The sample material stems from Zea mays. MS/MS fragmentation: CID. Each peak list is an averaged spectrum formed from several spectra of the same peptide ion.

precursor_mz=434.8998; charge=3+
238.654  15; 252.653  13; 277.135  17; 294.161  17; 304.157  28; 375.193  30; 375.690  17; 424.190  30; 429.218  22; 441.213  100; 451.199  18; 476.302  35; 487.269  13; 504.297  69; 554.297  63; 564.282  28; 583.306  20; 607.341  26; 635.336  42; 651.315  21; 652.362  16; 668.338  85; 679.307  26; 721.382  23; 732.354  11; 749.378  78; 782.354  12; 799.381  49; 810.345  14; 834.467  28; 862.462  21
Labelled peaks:
m/z 304.157: y2+
m/z 441.213: y3+
m/z 554.297: y4+
m/z 668.338: y5+
m/z 799.381: y6+
m/z 583.306: y9++
m/z 294.161: b2+
m/z 504.297: b4+
m/z 252.653: b4++
m/z 635.336: b5+
m/z 749.378: b6+
m/z 375.193: b6++
m/z 862.462: b7+
m/z 424.190: y3-NH3+
m/z 651.315: y5-NH3+
m/z 782.354: y6-NH3+
m/z 277.135: b2-NH3+
m/z 487.269: b4-NH3+
m/z 732.354: b6-NH3+
m/z 476.302: a4+
m/z 607.341: a5+
m/z 721.382: a6+
m/z 834.467: a7+
m/z 429.218: parent-NH3+++
m/z 375.690: b6++ iso1
Best hit: HRPIMNLHER
Chance of being right: 0.99
Runners-up: n/a
PTMs: none
Chemical formula: C55H91N21O14S
Bond coverage: 7 of 9
Order taken from the database: P3-I4, E9-R10